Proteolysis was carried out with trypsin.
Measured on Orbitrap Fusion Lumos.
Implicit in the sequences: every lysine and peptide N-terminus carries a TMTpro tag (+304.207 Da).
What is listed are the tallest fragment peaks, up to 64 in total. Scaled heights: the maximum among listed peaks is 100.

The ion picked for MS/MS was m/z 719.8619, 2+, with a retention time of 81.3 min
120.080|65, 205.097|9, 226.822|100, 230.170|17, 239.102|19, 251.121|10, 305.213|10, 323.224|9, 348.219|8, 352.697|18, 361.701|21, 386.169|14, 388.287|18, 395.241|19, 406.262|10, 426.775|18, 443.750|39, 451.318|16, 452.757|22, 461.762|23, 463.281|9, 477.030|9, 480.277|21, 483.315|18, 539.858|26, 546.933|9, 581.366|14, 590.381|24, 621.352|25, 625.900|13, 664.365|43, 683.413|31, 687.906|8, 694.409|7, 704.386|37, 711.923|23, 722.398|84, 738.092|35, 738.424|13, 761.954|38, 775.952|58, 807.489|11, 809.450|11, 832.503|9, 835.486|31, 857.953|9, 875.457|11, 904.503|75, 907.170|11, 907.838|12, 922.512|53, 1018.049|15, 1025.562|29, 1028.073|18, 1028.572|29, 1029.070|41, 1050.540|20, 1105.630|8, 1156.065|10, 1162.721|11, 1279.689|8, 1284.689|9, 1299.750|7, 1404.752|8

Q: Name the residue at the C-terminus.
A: Tyrosine, written Y.

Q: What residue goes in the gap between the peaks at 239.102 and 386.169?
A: The gap amounts to 147.067; the matching residue is phenylalanine (F) at residue mass 147.068.

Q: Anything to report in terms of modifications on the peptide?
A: Negative.

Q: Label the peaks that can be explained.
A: 239.102 y2; 386.169 y3; 406.262 b1; 463.281 b2; 621.352 b4; 722.398 b5; 835.486 b6; 922.512 b7; 704.386 b5-18; 904.503 b7-18; 807.489 a6; 120.080 immonium F; 305.213 intact tag

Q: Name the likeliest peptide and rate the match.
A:
1. TGTGTISMFGY - 99%